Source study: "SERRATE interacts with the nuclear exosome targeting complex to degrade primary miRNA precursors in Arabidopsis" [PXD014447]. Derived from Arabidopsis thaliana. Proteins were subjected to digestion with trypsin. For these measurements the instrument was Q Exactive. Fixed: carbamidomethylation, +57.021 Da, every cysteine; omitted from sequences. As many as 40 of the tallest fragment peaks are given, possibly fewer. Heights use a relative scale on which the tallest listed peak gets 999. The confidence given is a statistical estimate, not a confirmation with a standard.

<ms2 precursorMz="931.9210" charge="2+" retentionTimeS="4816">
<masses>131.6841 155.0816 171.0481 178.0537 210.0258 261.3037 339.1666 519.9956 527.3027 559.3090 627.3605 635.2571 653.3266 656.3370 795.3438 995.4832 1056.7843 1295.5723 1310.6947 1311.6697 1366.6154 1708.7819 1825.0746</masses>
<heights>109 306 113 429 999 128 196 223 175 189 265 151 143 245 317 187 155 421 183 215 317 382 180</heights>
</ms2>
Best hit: GPPSSAAGNELSPEAYCR (confidence 0.90)
Chemical formula: C77H119N23O29S
Calculated monoisotopic mass: 1861.8265 Da
Share of listed intensity explained: 32%
Bond coverage: 5 of 17
Residues the ladder does not order: G1-P2, P3-S4, S5-A6, G8-S12, P13-R18
Fragment ions:
| m/z | ion |
|---|---|
| 795.3438 | y6 |
| 1295.5723 | y11 |
| 1366.6154 | y12 |
| 1708.7819 | y16 |
| 155.0816 | b2 |
| 339.1666 | b4 |